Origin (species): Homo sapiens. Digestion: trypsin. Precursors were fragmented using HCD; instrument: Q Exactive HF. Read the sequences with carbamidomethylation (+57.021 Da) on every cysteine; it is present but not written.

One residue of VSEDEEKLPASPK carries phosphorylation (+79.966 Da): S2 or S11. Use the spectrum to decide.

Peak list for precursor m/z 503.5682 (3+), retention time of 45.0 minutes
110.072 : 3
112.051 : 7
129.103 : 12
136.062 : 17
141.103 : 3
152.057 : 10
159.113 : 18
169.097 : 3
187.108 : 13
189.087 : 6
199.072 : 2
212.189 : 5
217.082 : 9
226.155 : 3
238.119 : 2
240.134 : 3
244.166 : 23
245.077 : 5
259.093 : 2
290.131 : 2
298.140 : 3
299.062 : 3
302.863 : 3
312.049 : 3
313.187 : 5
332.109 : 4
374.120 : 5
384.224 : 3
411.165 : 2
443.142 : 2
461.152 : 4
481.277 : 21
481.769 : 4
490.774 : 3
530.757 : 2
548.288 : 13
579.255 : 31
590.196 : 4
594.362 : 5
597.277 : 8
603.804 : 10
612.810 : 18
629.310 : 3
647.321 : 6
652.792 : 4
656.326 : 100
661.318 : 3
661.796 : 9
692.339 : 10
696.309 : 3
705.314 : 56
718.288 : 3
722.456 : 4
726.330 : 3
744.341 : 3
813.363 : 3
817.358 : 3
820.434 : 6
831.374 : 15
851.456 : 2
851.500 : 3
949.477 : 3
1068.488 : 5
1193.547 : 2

Modification at S11 explains b2 at 187.108, y5 at 579.255 and y6 at 692.339; modification at S2 does not. The peptide is VSEDEEKLPAS[Phospho]PK; the site is S11.

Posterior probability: 99%
Peak identities: [(129.103, "y1-H2O"), (159.113, "a2"), (169.097, "b2-H2O"), (187.108, "b2"), (189.087, "int SE-CO"), (199.072, "int SE-H2O"), (217.082, "int SE"), (226.155, "y2-H2O"), (244.166, "y2"), (245.077, "int ED"), (259.093, "int EE"), (290.131, "y5++"), (298.140, "b3-H2O"), (313.187, "y3-H3PO4"), (332.109, "int SED"), (374.120, "int EDE"), (384.224, "y4-H3PO4"), (411.165, "y3"), (461.152, "int SEDE"), (481.277, "y5-H3PO4"), (490.774, "y9-H3PO4++"), (530.757, "y9-H2O++"), (548.288, "y10-H3PO4++"), (579.255, "y5"), (594.362, "y6-H3PO4"), (597.277, "y10++"), (612.810, "y11-H3PO4++"), (652.792, "y11-H2O++"), (656.326, "y12-H3PO4++"), (661.796, "y11++"), (692.339, "y6"), (696.309, "y12-H2O++"), (705.314, "y12++"), (722.456, "y7-H3PO4"), (817.358, "b7"), (820.434, "y7"), (851.500, "y8-H3PO4"), (949.477, "y8"), (1193.547, "y10")]